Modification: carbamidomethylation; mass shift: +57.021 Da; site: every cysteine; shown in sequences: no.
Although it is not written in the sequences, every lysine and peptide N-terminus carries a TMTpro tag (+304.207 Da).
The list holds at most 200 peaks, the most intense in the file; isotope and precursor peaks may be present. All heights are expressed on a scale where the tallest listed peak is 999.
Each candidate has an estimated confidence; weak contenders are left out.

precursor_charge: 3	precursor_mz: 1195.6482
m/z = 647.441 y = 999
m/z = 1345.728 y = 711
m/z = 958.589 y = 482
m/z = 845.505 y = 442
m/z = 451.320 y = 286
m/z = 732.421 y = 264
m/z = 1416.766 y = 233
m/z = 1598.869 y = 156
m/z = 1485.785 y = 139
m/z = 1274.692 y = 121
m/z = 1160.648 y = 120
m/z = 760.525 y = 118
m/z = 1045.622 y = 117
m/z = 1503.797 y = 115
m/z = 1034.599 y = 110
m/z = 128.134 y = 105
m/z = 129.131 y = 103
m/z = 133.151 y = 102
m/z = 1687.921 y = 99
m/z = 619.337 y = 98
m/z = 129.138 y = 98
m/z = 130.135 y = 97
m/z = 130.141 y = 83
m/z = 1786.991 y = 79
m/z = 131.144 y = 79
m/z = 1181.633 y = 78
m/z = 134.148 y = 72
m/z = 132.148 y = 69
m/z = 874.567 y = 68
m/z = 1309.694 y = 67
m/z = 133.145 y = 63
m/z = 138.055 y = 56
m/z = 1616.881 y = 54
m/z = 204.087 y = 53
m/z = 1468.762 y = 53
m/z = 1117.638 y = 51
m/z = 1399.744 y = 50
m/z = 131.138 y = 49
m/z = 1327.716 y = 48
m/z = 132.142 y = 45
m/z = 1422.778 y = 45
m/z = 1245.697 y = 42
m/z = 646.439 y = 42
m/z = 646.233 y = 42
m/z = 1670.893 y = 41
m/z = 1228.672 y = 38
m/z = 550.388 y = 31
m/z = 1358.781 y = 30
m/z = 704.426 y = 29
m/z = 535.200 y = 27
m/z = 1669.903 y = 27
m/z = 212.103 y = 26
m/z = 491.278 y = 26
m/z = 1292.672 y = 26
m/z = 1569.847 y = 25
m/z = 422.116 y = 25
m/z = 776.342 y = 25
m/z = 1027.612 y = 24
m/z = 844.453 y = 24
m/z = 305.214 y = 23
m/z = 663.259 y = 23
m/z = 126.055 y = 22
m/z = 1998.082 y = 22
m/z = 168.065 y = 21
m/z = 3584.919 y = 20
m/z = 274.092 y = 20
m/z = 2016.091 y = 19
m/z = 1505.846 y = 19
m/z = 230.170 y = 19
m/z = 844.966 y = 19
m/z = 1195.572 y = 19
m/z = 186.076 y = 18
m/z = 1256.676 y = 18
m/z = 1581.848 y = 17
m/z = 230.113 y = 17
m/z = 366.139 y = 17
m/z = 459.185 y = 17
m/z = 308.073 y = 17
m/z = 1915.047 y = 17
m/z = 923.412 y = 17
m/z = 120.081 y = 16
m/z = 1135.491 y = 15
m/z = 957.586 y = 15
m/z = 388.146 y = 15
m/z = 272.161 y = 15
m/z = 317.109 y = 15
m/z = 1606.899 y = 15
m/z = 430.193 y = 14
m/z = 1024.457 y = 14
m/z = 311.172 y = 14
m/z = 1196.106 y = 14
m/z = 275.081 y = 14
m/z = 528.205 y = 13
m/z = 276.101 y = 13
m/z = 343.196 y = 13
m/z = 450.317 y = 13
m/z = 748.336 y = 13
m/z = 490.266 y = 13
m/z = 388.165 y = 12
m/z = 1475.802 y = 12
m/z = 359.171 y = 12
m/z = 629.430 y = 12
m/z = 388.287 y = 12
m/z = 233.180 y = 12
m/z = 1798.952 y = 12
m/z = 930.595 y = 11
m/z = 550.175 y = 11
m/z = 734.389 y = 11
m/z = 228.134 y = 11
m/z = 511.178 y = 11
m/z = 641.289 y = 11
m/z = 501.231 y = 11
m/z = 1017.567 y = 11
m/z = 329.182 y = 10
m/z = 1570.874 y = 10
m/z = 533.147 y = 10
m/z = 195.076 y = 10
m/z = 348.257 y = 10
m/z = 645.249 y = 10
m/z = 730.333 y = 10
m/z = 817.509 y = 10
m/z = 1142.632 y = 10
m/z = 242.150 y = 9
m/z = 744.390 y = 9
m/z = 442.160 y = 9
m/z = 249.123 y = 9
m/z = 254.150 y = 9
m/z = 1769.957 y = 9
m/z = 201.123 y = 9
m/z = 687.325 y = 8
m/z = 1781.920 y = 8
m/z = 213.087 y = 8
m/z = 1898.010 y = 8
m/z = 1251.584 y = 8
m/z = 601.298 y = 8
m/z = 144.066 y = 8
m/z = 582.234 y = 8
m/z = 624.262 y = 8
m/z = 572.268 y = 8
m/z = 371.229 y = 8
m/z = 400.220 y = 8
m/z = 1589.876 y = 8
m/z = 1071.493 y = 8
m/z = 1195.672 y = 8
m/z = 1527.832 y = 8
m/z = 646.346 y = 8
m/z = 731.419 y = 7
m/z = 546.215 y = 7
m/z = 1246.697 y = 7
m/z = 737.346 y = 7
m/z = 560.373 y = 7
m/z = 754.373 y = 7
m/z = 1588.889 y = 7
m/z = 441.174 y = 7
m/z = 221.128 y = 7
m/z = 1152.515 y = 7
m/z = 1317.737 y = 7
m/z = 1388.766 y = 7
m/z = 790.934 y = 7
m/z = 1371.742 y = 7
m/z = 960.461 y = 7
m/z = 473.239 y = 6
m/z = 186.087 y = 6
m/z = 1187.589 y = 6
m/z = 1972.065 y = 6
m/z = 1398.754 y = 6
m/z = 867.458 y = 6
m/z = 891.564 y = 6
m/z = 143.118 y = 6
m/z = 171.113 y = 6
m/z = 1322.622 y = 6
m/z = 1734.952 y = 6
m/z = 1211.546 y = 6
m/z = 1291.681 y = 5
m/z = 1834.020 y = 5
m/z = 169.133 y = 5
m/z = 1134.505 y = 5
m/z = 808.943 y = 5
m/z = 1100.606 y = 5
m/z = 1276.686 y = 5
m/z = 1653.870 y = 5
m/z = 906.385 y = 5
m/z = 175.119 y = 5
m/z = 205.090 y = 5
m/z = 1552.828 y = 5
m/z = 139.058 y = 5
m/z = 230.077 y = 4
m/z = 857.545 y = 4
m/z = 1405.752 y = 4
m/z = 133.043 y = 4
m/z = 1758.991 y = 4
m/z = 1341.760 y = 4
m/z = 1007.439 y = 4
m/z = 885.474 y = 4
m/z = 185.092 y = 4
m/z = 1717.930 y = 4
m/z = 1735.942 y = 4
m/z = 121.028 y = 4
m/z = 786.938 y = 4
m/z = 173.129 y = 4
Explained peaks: 451.320 [y1+ +K] | 550.388 [y2+ +V] | 647.441 [y3+ +P] | 760.525 [y4+ +L] | 874.567 [y5+ +N] | 1034.599 [y6+ +C] | 1181.633 [y7+ +M(ox)] | 1309.694 [y8+ +Q] | 1422.778 [y9+ +L] | 1569.847 [y10+ +F] | 1670.893 [y11+ +T] | 1798.952 [y12+ +Q] | 1898.010 [y13+ +V] | 491.278 [b2+ +GE] | 619.337 [b3+ +Q] | 732.421 [b4+ +I] | 845.505 [b5+ +L] | 958.589 [b6+ +L] | 1045.622 [b7+ +S] | 1160.648 [b8+ +D] | 1274.692 [b9+ +N] | 1345.728 [b10+ +A] | 1416.766 [b11+ +A] | 1503.797 [b12+ +S] | 1616.881 [b13+ +L] | 1687.921 [b14+ +A] | 1786.991 [b15+ +V] | 1915.047 [b16+ +Q] | 2016.091 [b17+ +T] | 629.430 [y3-H2O+] | 857.545 [y5-NH3+] | 1017.567 [y6-NH3+] | 1117.638 [y7-CH4SO+] | 1245.697 [y8-CH4SO+] | 1292.672 [y8-NH3+] | 1358.781 [y9-CH4SO+] | 1405.752 [y9-NH3+] | 1505.846 [y10-CH4SO+] | 1552.828 [y10-NH3+] | 1606.899 [y11-CH4SO+] | 1653.870 [y11-NH3+] | 1734.952 [y12-CH4SO+] | 1781.920 [y12-NH3+] | 1834.020 [y13-CH4SO+] | 1027.612 [b7-H2O+] | 1142.632 [b8-H2O+] | 1256.676 [b9-H2O+] | 1327.716 [b10-H2O+] | 1398.754 [b11-H2O+] | 1399.744 [b11-NH3+] | 1485.785 [b12-H2O+] | 1598.869 [b13-H2O+] | 1669.903 [b14-H2O+] | 1769.957 [b15-NH3+] | 1998.082 [b17-H2O+] | 704.426 [a4+] | 817.509 [a5+] | 930.595 [a6+] | 1246.697 [a9+] | 1317.737 [a10+] | 1388.766 [a11+] | 1475.802 [a12+] | 1588.889 [a13+] | 1758.991 [a15+] | 3584.919 [prec+] | 143.118 [int(AV-CO)] | 171.113 [int(AV)] | 173.129 [int(LS-CO)] | 186.087 [int(NA)] | 201.123 [int(LS)] | 212.103 [int(QT-H2O)] | 221.128 [int(TF-CO)] | 228.134 [int(VQ)] | 230.077 [int(DN)] | 230.113 [int(QT)] | 242.150 [int(QI)] | 249.123 [int(TF)] | 254.150 [int(ASL-H2O)] | 272.161 [int(ASL)] | 275.081 [int(CN)] | 276.101 [int(QM(ox))] | 308.073 [int(M(ox)C)] | 311.172 [int(VQT-H2O)] | 317.109 [int(SDN)] | 329.182 [int(VQT)] | 343.196 [int(AASL)] | 371.229 [int(SLAV)] | 388.146 [int(SDNA)] | 388.165 [int(CNL)] | 400.220 [int(AVQT)] | 422.116 [int(M(ox)CN)] | 430.193 [int(LSDN)] | 490.266 [int(QTFL)] | 535.200 [int(M(ox)CNL)] | 550.175 [int(QM(ox)CN)] | 120.081 [immonium F] | 133.043 [immonium C(cam)] | 305.214 [cleaved tag] | 128.134 [tag reporter] | 129.131 [tag reporter] | 129.138 [tag reporter] | 130.135 [tag reporter] | 130.141 [tag reporter] | 131.138 [tag reporter] | 131.144 [tag reporter] | 132.142 [tag reporter] | 132.148 [tag reporter] | 133.145 [tag reporter] | 133.151 [tag reporter] | 134.148 [tag reporter] | 1735.942 [y12-CH4SO+ isotope]
Interpretation: GEQILLSDNAASLAVQTFLQM(ox)CNLPVK - 99%
Molecular formula: C145[13C]14H264N36[15N]4O48S2 | Mass error: -0.3 ppm | Intensity explained: 87% | From protein: Metaxin 2 (Mtx2, A0A8I5ZX94) | Organism: Rattus norvegicus | Order not shown by the fragments: G1-E2

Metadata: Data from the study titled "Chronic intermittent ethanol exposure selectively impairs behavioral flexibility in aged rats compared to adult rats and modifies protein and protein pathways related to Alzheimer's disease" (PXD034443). Sample source (organism): Rattus norvegicus. Experimental condition: material: hippocampus; time: aged (70 weeks old at start); tmt mix: ethanol gavage and water gavage rats; fraction: 13. Proteolysis was carried out with trypsin. MS/MS acquired on Q Exactive HF.